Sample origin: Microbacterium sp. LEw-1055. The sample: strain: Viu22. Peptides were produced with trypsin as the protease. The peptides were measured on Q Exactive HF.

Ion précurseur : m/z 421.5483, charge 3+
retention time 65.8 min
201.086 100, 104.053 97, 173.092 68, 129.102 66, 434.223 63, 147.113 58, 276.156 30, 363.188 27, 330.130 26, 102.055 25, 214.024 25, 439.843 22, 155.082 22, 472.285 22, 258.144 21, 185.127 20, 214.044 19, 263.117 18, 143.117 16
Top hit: AEEAIAMIASEK
How sure: very high, 99%
Other contenders: n/a
Modified residues: none; Elemental formula: C53H91N13O20S; Precursor error: +0.5 ppm; Matched intensity: 81%; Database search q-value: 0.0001
Interpreted peaks:
102.06,E immonium
104.05,M immonium
129.10,y1-H2O+
147.11,y1+
173.09,a2+
185.13,int AI
201.09,b2+
258.14,y2-H2O+
276.16,y2+
330.13,b3+
363.19,y3+
434.22,y4+